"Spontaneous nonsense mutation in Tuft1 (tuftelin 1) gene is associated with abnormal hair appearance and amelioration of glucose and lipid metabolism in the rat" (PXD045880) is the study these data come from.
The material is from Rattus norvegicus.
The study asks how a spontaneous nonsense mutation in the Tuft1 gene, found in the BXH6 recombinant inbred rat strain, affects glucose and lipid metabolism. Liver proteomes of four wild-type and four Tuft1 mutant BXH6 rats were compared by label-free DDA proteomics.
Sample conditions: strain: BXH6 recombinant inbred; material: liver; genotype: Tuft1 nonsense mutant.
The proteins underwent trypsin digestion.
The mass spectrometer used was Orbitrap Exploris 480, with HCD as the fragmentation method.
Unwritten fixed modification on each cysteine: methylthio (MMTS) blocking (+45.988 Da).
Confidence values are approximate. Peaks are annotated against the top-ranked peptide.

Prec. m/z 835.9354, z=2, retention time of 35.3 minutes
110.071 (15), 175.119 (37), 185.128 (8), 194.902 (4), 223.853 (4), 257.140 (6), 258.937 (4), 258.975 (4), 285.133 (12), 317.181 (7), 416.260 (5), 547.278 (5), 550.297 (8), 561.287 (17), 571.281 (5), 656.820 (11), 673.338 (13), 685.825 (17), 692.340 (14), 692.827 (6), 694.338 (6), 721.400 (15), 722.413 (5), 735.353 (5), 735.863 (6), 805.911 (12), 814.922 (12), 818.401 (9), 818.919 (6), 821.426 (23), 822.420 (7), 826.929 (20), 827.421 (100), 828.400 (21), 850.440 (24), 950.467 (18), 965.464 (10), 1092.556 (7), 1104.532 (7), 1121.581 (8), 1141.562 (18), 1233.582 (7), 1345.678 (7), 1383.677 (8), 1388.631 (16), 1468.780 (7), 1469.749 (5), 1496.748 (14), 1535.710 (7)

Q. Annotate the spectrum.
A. 110.071 [H immonium]; 175.119 [y1]; 185.128 [b2]; 416.260 [y4]; 550.297 [b5]; 561.287 [y10 2+]; 656.820 [b12 2+]; 685.825 [y12-NH3 2+]; 692.340 [b13 2+]; 694.338 [y12 2+]; 721.400 [y7]; 735.353 [y13-NH3 2+]; 821.426 [b7]; 826.929 [precursor-H2O 2+]; 827.421 [precursor-NH3 2+]; 850.440 [y8]; 950.467 [b8]; 965.464 [y9]; 1092.556 [b10]; 1104.532 [y10-NH3]; 1121.581 [y10]; 1233.582 [y11-NH3]; 1383.677 [b13]; 1496.748 [b14]

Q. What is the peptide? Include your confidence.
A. ALVHERDEAAYGALR (confidence 0.99)

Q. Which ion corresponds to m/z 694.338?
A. m/z 694.338 is y12 2+: the last 12 residues (HERDEAAYGALR), charge 2+.

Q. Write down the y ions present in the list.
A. y1, y4, y7, y8, y9, y10 and y12.

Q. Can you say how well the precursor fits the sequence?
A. +1.6 ppm, based on a calculated m/z of 835.9341.

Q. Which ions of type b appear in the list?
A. b2, b5, b7, b8, b10, b12, b13 and b14.